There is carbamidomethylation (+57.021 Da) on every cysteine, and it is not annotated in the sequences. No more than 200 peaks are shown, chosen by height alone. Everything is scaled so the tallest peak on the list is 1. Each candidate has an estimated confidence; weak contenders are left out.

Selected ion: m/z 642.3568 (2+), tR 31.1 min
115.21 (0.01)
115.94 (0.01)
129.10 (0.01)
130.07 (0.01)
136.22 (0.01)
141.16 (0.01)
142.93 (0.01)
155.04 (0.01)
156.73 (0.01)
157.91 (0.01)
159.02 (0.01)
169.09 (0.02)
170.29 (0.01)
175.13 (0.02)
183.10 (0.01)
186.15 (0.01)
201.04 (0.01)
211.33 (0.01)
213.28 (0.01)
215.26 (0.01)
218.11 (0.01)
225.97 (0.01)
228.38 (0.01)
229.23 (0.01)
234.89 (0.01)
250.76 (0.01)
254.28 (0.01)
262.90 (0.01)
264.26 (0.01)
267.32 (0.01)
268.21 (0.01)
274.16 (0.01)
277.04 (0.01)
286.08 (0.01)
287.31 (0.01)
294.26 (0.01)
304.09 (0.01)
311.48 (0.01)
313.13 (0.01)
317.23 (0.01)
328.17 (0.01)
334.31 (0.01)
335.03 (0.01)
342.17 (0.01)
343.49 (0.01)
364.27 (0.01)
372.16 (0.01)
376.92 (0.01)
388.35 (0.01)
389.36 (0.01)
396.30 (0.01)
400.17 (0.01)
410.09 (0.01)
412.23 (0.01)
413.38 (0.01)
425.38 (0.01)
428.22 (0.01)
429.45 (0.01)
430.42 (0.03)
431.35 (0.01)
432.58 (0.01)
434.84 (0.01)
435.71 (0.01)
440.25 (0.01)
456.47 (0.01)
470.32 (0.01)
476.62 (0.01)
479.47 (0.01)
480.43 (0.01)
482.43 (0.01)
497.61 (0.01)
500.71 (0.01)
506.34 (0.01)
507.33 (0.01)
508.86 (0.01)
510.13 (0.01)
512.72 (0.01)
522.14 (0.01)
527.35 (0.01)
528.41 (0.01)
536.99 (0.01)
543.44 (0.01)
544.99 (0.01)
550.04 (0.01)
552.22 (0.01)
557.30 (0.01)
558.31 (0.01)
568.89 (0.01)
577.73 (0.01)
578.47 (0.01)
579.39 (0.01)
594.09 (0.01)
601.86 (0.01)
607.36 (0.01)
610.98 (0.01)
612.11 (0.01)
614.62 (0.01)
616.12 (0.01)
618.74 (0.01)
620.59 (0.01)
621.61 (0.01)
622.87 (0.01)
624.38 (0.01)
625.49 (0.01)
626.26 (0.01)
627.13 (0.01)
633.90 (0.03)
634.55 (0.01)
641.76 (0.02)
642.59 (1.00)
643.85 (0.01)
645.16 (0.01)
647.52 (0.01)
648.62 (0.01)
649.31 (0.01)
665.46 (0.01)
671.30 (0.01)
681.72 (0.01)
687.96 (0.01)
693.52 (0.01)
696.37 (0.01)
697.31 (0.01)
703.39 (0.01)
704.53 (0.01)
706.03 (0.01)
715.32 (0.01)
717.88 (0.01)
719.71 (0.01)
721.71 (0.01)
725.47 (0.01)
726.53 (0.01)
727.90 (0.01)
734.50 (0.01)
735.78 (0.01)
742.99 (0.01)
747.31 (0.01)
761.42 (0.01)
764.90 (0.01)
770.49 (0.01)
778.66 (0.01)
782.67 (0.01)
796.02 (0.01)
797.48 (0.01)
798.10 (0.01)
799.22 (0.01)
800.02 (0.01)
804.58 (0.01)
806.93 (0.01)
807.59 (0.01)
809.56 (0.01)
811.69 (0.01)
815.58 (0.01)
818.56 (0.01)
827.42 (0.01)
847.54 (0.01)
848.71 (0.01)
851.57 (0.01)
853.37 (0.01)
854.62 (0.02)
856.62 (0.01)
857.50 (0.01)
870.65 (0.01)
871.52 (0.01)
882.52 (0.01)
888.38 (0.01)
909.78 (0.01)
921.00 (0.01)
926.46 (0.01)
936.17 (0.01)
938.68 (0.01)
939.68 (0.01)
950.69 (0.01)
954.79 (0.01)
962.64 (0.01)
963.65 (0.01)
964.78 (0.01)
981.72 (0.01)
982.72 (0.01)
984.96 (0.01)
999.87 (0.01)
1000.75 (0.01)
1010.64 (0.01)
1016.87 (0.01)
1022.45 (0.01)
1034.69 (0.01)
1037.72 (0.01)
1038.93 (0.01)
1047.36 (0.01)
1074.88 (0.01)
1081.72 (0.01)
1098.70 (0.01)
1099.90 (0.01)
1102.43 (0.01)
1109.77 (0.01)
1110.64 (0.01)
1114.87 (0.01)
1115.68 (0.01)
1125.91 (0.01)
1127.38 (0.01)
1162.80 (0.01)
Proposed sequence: PAVQETIDRVR (high, 99%)
Modifications: none | Error: -0.2 ppm | Bonds covered: 6 of 10 | Observed mass: 1282.699 Da
Peak assignments: 141.16 (a2); 169.09 (b2); 175.13 (y1); 268.21 (b3); 274.16 (y2); 396.30 (b4); 430.42 (y3); 431.35 (y3 isotope); 527.35 (y4-18); 528.41 (y4-17); 558.31 (y9^2); 854.62 (b8); 888.38 (y7); 1010.64 (b9); 1109.77 (b10); 1110.64 (b10 isotope); 1115.68 (y9)

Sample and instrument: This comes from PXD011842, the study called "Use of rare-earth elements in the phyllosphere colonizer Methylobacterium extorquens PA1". Derived from Methylorubrum extorquens PA1. The sample: strain: PA1; material: bacterial cells. The protease here was trypsin. Acquisition: HCD on Orbitrap Fusion. The fragment scans are low resolution (about ±0.5 m/z).